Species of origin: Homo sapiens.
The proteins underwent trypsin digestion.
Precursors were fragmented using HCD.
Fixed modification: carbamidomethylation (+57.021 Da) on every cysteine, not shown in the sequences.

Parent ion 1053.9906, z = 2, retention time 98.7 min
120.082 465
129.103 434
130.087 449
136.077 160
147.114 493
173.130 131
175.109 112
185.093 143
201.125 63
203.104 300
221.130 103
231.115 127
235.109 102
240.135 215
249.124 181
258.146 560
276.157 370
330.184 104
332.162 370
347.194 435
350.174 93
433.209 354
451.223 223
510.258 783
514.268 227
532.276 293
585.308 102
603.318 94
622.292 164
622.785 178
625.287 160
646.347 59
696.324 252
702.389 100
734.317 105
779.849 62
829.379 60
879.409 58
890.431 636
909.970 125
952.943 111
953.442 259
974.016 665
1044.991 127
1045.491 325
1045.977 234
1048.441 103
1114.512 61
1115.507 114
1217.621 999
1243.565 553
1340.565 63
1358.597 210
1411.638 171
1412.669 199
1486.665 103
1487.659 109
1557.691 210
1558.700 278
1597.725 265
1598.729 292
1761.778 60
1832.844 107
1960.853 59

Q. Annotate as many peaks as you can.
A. 147.114 y1+ | 276.157 y2+ | 347.194 y3+ | 510.258 y4+ | 625.287 y5+ | 696.324 y6+ | 1243.565 y10+ | 622.292 y10++ | 1358.597 y11+ | 1486.665 y12+ | 1557.691 y13+ | 879.409 y15++ | 952.943 y16++ | 203.104 b2+ | 350.174 b3+ | 451.223 b4+ | 1597.725 b14+ | 1960.853 b17+ | 129.103 y1-H2O+ | 130.087 y1-NH3+ | 258.146 y2-H2O+ | 185.093 b2-H2O+ | 332.162 b3-H2O+ | 433.209 b4-H2O+ | 532.276 b5-H2O+ | 603.318 b6-H2O+ | 175.109 a2+ | 1044.991 precursor-H2O++ | 173.130 internal TV-CO | 201.125 internal TV | 221.130 internal TF-CO | 231.115 internal TF-H2O | 235.109 internal YA | 249.124 internal TF | 120.082 F immonium | 136.077 Y immonium | 1487.659 y12+ isotope | 1558.700 y13+ isotope | 1598.729 b14+ isotope

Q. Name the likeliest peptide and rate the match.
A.
1. TTFTVAQN[Deamidated]ERFDADYAEK: confident

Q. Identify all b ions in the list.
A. b2, b3, b4, b14 and b17.